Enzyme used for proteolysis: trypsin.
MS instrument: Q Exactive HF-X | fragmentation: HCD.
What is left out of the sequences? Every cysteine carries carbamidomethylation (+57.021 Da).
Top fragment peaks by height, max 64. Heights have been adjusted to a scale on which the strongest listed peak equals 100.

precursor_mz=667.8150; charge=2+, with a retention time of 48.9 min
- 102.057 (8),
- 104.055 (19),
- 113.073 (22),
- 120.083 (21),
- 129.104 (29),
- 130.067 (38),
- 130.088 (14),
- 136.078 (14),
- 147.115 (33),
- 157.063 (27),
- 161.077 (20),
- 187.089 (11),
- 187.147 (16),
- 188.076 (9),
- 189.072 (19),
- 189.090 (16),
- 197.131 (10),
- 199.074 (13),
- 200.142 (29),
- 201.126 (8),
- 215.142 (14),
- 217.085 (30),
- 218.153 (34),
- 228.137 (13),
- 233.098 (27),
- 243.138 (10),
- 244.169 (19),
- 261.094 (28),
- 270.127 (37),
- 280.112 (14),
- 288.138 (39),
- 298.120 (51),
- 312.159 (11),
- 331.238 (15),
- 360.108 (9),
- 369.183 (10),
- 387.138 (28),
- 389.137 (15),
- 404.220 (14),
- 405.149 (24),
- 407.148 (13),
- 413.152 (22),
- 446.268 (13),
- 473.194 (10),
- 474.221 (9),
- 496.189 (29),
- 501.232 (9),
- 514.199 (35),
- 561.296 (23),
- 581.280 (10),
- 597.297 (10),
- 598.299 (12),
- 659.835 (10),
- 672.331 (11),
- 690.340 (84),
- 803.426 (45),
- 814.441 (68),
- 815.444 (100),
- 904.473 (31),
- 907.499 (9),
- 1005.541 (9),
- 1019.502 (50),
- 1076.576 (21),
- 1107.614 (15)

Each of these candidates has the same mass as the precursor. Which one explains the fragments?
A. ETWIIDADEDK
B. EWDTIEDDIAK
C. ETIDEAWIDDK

B - EWDTIEDDIAK.

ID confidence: fairly confident
Matched peaks: y1 (147.115) | y2 (218.153) | y3 (331.238) | y4 (446.268) | y5 (561.296) | y6 (690.340) | y7 (803.426) | y8 (904.473) | y9 (1019.502) | y1-H2O (129.104) | y1-NH3 (130.088) | y2-H2O (200.142) | y2-NH3 (201.126) | y6-H2O (672.331) | b2-H2O (298.120) | b3-H2O (413.152) | b4-H2O (514.199) | a1 (102.057) | a2 (288.138) | internal EDD (360.108) | internal IEDD (473.194)